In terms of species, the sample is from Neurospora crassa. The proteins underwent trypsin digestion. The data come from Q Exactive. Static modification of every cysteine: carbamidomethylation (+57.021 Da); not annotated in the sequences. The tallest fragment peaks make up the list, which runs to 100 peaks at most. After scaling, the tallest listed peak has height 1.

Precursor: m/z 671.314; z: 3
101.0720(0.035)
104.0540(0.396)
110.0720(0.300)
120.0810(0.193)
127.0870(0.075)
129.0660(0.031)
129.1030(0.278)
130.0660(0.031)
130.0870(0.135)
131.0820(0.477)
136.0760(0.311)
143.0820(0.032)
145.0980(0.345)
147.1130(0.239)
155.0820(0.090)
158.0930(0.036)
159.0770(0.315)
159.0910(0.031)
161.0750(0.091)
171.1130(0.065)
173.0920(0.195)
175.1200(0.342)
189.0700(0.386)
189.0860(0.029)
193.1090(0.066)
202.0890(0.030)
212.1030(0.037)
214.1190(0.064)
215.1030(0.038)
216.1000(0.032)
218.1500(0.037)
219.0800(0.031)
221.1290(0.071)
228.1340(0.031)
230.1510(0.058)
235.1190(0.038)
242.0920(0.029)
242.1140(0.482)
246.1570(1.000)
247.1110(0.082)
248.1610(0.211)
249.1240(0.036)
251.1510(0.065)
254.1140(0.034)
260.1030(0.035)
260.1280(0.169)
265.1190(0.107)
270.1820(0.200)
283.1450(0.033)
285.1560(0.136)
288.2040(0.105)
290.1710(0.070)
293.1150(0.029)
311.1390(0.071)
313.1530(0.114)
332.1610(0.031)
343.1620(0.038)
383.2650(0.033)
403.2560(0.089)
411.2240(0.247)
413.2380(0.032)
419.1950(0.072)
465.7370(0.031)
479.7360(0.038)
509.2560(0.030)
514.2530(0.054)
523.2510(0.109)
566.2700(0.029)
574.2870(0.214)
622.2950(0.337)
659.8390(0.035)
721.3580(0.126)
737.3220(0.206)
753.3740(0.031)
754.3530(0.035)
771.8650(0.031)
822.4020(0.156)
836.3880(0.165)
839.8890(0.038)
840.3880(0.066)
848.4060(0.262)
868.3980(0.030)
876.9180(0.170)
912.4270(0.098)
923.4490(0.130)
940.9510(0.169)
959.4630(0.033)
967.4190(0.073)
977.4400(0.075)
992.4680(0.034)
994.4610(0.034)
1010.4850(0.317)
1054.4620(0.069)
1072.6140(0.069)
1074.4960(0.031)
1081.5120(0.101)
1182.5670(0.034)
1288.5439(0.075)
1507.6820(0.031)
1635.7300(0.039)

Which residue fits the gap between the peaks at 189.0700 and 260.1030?
Taking the difference yields 71.0330, in agreement with alanine (A), residue mass 71.0371.

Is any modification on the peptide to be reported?
Nope.

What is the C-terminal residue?
The residue is arginine (R).

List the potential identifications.
MGAGPGPRPHSMVDFNDAR (confidence 99%)

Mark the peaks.
175.1200  y1
246.1570  y2
622.2950  y5
737.3220  y6
836.3880  y7
967.4190  y8
1054.4620  y9
848.4060  y15^2
876.9180  y16^2
912.4270  y17^2
940.9510  y18^2
189.0700  b2
260.1030  b3
479.7360  b10^2
523.2510  b11^2
158.0930  y1-NH3
839.8890  y15-NH3^2
868.3980  y16-NH3^2
242.0920  b3-H2O
514.2530  b11-H2O^2
161.0750  a2
212.1030  int(GPG)
104.0540  M immonium
110.0720  H immonium
120.0810  F immonium
840.3880  y15-NH3^2 13C

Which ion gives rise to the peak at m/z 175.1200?
m/z 175.1200 = y1; the last residue (R), charge 1+.

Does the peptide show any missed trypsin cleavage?
Missed sites: 0.

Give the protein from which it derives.
Uncharacterized protein (NCU00541, V5IQL3), residues 95 to 113.